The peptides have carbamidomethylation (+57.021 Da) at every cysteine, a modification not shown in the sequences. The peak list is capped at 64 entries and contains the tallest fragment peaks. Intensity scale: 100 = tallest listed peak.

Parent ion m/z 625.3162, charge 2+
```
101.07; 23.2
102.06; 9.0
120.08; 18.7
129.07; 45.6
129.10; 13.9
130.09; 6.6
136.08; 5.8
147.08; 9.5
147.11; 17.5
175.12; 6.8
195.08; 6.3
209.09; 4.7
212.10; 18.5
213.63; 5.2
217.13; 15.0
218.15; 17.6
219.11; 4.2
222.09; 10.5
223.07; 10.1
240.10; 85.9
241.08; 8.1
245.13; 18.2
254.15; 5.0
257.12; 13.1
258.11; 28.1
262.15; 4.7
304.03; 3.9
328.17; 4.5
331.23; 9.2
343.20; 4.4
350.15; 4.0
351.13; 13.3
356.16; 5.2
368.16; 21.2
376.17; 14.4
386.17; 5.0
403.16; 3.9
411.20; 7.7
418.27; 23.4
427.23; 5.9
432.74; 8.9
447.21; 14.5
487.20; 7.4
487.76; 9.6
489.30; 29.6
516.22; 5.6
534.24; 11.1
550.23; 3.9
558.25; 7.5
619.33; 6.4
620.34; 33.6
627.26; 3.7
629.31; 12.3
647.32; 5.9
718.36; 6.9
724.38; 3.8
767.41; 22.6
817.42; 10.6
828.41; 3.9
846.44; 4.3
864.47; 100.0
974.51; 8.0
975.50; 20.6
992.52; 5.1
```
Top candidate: EQQPFMASLAK 99%
Calculated monoisotopic mass: 1248.6173 Da | Intensity explained: 70% | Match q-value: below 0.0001 | Source protein: 3-deoxy-D-manno-octulosonate cytidylyltransferase (kdsB, A0AAI8QH08) | Species: Helicobacter cinaedi | Measured neutral mass: 1248.618 Da | Order not shown by the fragments: E1-Q2
Peak identities:
  101.07 imm Q
  102.06 a1
  120.08 imm F
  129.10 y1-18
  130.09 y1-17
  147.11 y1
  217.13 int. PF-28
  218.15 y2
  240.10 b2-18
  245.13 int. PF
  257.12 int. QQ
  258.11 b2
  331.23 y3
  343.20 int. ASLA
  350.15 int. FMA
  368.16 b3-18
  376.17 int. PFM
  386.17 b3
  418.27 y4
  432.74 y8(2+)
  447.21 int. PFMA
  487.76 y9-18(2+)
  489.30 y5
  534.24 int. PFMAS
  620.34 y6
  647.32 int. PFMASL
  767.41 y7
  864.47 y8
  974.51 y9-18
  975.50 y9-17
  992.52 y9

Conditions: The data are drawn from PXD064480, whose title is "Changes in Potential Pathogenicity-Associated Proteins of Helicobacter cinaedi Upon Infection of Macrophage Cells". The sample under study is from Helicobacter cinaedi CCUG 18818 = ATCC BAA-847. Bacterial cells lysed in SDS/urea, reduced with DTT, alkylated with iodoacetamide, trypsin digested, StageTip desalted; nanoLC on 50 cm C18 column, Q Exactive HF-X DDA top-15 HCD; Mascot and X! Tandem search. Cleavage enzyme: trypsin.